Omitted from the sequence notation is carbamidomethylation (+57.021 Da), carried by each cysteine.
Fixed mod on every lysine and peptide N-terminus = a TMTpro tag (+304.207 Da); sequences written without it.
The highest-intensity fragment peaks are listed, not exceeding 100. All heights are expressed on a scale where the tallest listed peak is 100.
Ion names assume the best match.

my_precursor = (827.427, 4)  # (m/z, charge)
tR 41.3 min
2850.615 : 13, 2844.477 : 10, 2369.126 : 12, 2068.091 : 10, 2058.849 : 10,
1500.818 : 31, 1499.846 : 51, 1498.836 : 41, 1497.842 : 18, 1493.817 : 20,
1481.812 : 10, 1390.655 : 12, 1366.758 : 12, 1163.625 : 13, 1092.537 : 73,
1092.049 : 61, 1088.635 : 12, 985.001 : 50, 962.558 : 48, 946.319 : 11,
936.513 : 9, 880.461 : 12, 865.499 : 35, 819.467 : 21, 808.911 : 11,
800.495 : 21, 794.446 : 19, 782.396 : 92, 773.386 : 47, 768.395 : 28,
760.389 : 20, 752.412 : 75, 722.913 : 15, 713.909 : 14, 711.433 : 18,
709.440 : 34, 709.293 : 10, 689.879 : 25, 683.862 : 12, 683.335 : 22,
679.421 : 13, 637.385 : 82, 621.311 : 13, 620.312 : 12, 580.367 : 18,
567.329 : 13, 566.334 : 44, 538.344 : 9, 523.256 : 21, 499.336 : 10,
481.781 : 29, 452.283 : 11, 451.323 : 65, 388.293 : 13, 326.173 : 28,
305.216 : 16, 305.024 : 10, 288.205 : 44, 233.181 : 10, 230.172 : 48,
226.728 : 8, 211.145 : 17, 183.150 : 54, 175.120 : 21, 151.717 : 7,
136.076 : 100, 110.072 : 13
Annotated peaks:
451.32 → y(1)
580.37 → y(2)
637.39 → y(3)
752.41 → y(4)
865.50 → y(5)
962.56 → y(6)
481.78 → y(6)²⁺
452.28 → b(1)
566.33 → b(2)
679.42 → b(3)
794.45 → b(4)
773.39 → b(11)-NH3²⁺
538.34 → a(2)
326.17 → internal PLD
523.26 → internal PPNVD
620.31 → internal PPPNVD
136.08 → immonium Y
305.22 → cleaved tag
Best candidate: FNIDGNNERPTPPPNVDYPLDGEK (strong)
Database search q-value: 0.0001
Protein's organism: Mus musculus
Neutral mass: 3305.679 Da

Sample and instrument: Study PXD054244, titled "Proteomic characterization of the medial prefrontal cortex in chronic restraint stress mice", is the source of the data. Origin (species): Mus musculus. Protease for the digest: trypsin. Instrument: Orbitrap Fusion Lumos.